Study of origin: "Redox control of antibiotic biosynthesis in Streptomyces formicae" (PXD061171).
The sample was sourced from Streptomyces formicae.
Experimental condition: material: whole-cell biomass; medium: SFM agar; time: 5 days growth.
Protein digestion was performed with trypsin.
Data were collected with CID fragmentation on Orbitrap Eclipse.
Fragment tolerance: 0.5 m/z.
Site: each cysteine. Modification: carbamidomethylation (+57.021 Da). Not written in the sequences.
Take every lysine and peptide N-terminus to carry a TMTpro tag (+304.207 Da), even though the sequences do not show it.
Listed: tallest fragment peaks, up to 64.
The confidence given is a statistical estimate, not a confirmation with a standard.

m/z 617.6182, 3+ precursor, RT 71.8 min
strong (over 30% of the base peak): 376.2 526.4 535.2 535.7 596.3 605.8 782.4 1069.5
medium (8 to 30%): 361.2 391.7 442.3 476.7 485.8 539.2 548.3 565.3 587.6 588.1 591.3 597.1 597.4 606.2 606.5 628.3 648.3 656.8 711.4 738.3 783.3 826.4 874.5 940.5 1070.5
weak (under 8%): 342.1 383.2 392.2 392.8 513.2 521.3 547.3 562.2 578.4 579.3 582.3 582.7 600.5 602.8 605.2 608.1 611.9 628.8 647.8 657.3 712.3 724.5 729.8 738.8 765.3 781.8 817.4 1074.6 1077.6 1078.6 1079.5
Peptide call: GWYDNEWGYSNR 0.99
Modifications: only the fixed ones
Elemental formula: C78[13C]7H112N20[15N]2O25
Theoretical neutral mass: 1849.8345 Da
Error: -0.9 ppm
Cleavages seen: 8 of 11
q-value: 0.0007
Observed mass: 1849.833 Da
Peptide ends: one end was not made by the enzyme
Order taken from the database: G1-W2, S10-R12
Ions assigned: y3 (376.2), y4 (539.2), y5 (596.3), y6 (782.4), y6²⁺ (391.7), y8²⁺ (513.2), b2 (548.3), b3 (711.4), b4 (826.4), b5 (940.5), b6 (1069.5), b6²⁺ (535.2), b7²⁺ (628.3), b8²⁺ (656.8), b9²⁺ (738.3), y4-H2O (521.3), y5-H2O (578.4), y6-NH3 (765.3), b6-H2O²⁺ (526.4), b8-H2O²⁺ (647.8), b3 iso1 (712.3), y6 iso1 (783.3), b6 iso1 (1070.5)